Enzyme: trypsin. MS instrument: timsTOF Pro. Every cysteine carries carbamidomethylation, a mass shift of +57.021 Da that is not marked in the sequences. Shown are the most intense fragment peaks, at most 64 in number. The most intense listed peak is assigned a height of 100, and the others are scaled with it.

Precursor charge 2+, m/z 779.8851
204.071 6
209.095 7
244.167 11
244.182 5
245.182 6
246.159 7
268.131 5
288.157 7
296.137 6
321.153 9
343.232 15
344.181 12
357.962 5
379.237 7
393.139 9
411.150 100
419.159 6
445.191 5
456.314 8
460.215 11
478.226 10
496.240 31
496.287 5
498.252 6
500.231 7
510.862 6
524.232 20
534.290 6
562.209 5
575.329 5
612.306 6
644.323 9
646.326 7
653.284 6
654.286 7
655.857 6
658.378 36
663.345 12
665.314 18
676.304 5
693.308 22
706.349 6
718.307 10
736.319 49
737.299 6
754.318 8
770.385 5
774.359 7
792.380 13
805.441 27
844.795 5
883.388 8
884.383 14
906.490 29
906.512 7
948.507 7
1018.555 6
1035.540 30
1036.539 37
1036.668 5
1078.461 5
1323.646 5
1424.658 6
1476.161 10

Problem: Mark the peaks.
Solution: b4 411.150; b7-H2O 736.319; y9 isotope 1036.539; y6 658.378; a5 496.240; y9 1035.540; y8 906.490; y7 805.441; b5 524.232; y3 343.232; b8-NH3 884.383; internal IET 344.181; y2 244.167; b4-H2O 393.139; y4 456.314; b7 754.318; b8-H2O 883.388; b2 209.095; b6 653.284; b7-NH3 737.299; a3 268.131; internal SDIE 445.191

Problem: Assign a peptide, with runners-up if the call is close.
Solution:
- (-17.03)-QPSDIETFSDIVPK | firm

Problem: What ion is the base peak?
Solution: The ion b4 accounts for m/z 411.150: the first 4 residues (QPSD), charge 1+.

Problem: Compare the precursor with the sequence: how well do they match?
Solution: From the calculated m/z, 779.8854, an error of -0.4 ppm follows.

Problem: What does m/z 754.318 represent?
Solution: That peak, m/z 754.318, is b7: the first 7 residues (QPSDIET), charge 1+.

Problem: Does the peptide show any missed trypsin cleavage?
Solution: It has none.